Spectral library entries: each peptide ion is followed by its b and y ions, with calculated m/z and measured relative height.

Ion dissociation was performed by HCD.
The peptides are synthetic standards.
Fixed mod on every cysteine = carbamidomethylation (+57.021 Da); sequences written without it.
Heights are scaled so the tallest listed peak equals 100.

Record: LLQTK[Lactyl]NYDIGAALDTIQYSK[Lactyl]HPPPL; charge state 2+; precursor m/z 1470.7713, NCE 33
227.175 8 b2
229.155 17 y2
326.207 37 y3
355.234 12 b3
423.260 100 y4
456.282 12 b4
560.319 8 y5
656.398 9 b5
760.435 8 y6
847.467 8 y7
933.504 7 b7
1048.531 6 b8
1352.721 10 y11
1357.687 17 y23(2+)
1779.928 15 y16

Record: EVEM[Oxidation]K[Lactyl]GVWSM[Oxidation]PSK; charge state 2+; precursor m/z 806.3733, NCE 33
147.113 29 y1
229.118 20 b2
234.145 28 y2
331.198 100 y3
358.161 12 b3
478.233 23 y4
505.196 6 b4
554.279 4 y9(2+)
565.265 33 y5
751.344 48 y6
850.413 8 y7
907.434 59 y8
1107.550 11 y9
1383.628 4 y11

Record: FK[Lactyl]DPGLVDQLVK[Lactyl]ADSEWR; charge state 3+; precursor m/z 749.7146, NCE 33
175.119 24 y1
348.192 12 b2
361.198 27 y2
365.692 3 b6(2+)
415.226 16 b7(2+)
463.219 20 b3
482.230 7 y7(2+)
490.241 6 y3
531.764 4 y8(2+)
577.273 39 y4
593.311 4 b10(2+)
617.293 14 b5
692.300 34 y5
730.377 77 b6
763.337 70 y6
829.445 37 b7
944.472 6 b8
963.453 100 y7
1062.521 65 y8
1072.531 24 b9
1175.605 15 y9
1185.615 10 b10
1284.683 7 b11
1303.664 4 y10
1418.691 7 y11

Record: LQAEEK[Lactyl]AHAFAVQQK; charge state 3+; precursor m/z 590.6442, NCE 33
147.113 38 y1
242.150 75 b2
275.171 25 y2
313.187 11 b3
386.198 28 b6(2+)
403.230 20 y3
442.230 2 b4
464.754 12 y8(2+)
500.272 11 y9(2+)
502.298 15 y4
573.336 19 y5
600.330 24 y10(2+)
664.852 24 y11(2+)
720.404 27 y6
729.373 21 y12(2+)
764.891 100 y13(2+)
791.441 41 y7
812.410 4 b14(2+)
828.921 5 y14(2+)
842.425 8 b7
928.500 49 y8
979.484 3 b8
999.537 30 y9
1199.653 3 y10
1268.627 3 b11
1328.696 5 y11
1367.695 3 b12

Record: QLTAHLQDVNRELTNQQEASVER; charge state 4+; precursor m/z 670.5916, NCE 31
175.119 45 y1
202.119 4 y3(2+)
242.150 17 b2
245.635 1 y4(2+)
304.162 11 y2
332.692 3 b6(2+)
345.674 13 y6(2+)
403.230 8 y3
454.235 4 b8(2+)
490.262 32 y4
551.294 2 b5
558.612 2 y14(3+)
561.299 66 y5
578.636 13 b15(3+)
581.278 7 y10(2+)
621.322 13 b16(3+)
690.342 100 y6
702.342 2 y12(2+)
703.363 1 b12(2+)
710.358 5 y18(3+)
756.044 3 y19(3+)
780.392 5 y13(2+)
810.429 1 b14(2+)
818.400 26 y7
837.414 5 y14(2+)
867.450 3 b15(2+)
886.948 2 y15(2+)
907.463 1 b8
944.461 1 y16(2+)
946.459 2 y8
1008.491 7 y17(2+)
1065.033 2 y18(2+)
1120.575 1 b10

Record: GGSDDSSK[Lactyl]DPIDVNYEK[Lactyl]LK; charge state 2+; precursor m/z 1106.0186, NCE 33
147.113 10 y1
260.197 9 y2
317.109 8 b4
432.136 9 b5
460.313 23 y3
589.356 21 y4
752.419 15 y5
866.462 46 y6
921.343 12 b9
965.530 25 y7
1080.557 34 y8
1290.694 100 y10
1405.721 42 y11

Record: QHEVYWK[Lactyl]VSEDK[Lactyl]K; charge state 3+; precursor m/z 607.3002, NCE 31
147.113 35 y1
198.087 4 b3(2+)
266.125 15 b2
339.669 2 y5(2+)
347.229 37 y2
389.203 5 y6(2+)
395.167 7 b3
422.193 5 b6(2+)
462.256 30 y3
489.261 1 y7(2+)
494.236 26 b4
571.785 4 b8(2+)
582.301 3 y8(2+)
591.298 23 y4
657.299 20 b5
678.330 100 y5
713.367 8 y10(2+)
737.336 8 b11(2+)
777.399 82 y6
837.394 2 b12(2+)
843.378 39 b6
977.515 9 y7
1043.495 11 b7
1142.563 2 b8

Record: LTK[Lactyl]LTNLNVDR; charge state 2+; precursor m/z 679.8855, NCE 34
175.119 44 y1
215.139 83 b2
290.146 10 y2
389.214 5 y3
415.255 19 b3
503.257 15 y4
616.341 13 y5
730.384 28 y6
831.432 100 y7
944.516 86 y8
1144.632 36 y9
1245.680 4 y10

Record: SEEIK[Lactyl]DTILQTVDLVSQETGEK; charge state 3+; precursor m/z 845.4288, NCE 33
147.113 12 y1
217.082 30 b2
330.166 11 b5(2+)
333.177 15 y3
346.124 52 b3
434.225 32 y4
459.209 14 b4
563.267 16 y5
659.325 20 b5
691.326 15 y6
778.358 100 y7
875.399 17 b7
877.426 51 y8
988.483 18 b8
990.510 23 y9
1101.555 8 b19(2+)
1101.567 8 b9
1105.537 67 y10
1204.606 23 y11
1305.653 24 y12
1433.712 11 y13

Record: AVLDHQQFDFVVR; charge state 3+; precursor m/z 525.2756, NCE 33
171.113 62 b2
175.119 77 y1
274.187 24 y2
373.256 26 y3
520.324 100 y4
588.301 73 y9(2+)
635.351 81 y5
645.815 25 y10(2+)
664.341 8 b6
702.357 58 y11(2+)
751.891 14 y12(2+)
782.420 65 y6
792.400 15 b7
910.478 85 y7
1038.537 78 y8
1175.596 10 y9

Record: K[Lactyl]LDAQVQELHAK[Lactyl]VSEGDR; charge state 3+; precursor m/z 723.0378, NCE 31
175.119 64 y1
290.146 4 y2
314.207 36 b2
347.167 16 y3
428.232 22 b7(2+)
429.234 34 b3
476.210 11 y4
492.753 2 b8(2+)
500.271 14 b4
535.765 21 y9(2+)
549.295 3 b9(2+)
563.242 28 y5
592.307 15 y10(2+)
628.330 9 b5
656.828 10 y11(2+)
662.310 24 y6
720.857 25 y12(2+)
727.398 3 b6
753.402 7 b12(2+)
770.392 35 y13(2+)
802.936 1 b13(2+)
834.421 6 y14(2+)
846.452 10 b14(2+)
862.427 21 y7
869.940 32 y15(2+)
910.973 4 b15(2+)
927.453 100 y16(2+)
933.464 56 y8
983.995 17 y17(2+)
984.500 20 b8
1070.522 40 y9
1183.607 10 y10
1234.643 1 b10
1312.649 12 y11
1440.708 8 y12
1539.776 4 y13

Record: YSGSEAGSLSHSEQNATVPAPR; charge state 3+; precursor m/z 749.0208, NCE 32
175.119 31 y1
220.634 5 y4(2+)
251.103 37 b2
272.172 23 y2
308.124 1 b3
343.209 2 y3
395.156 4 b4
440.262 100 y4
524.199 2 b5
539.330 16 y5
541.783 3 y10(2+)
640.378 20 y6
653.829 17 y12(2+)
697.345 2 y13(2+)
711.415 12 y7
753.887 4 y14(2+)
767.824 2 b15(2+)
797.403 14 y15(2+)
825.458 16 y8
825.913 18 y16(2+)
852.373 1 b9
853.866 3 b17(2+)
861.432 21 y17(2+)
903.400 1 b18(2+)
925.953 9 y18(2+)
953.516 10 y9
969.469 9 y19(2+)
997.980 13 y20(2+)
1041.496 22 y21(2+)
1082.559 6 y10
1169.591 12 y11
1393.682 5 y13
1506.766 2 y14

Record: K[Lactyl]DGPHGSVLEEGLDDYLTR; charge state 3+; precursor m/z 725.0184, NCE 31
175.119 100 y1
276.167 21 y2
316.150 16 b2
334.174 2 y5(2+)
373.172 38 b3
376.172 6 b7(2+)
391.688 3 y6(2+)
425.706 7 b8(2+)
448.230 16 y7(2+)
470.225 3 b4
552.314 13 y4
607.283 12 b5
611.291 1 b11(2+)
639.802 2 b12(2+)
664.305 3 b6
667.341 24 y5
696.344 18 b13(2+)
751.337 4 b7
753.857 1 b14(2+)
755.375 10 y13(2+)
782.368 32 y6
850.405 45 b8
852.415 21 y15(2+)
895.452 13 y7
929.453 3 y17(2+)
952.473 33 y8
963.489 14 b9
999.968 4 b18(2+)
1081.516 9 y9
1092.532 20 b10
1210.559 1 y10
1221.575 19 b11
1323.643 1 y11
1391.680 6 b13
1506.707 2 b14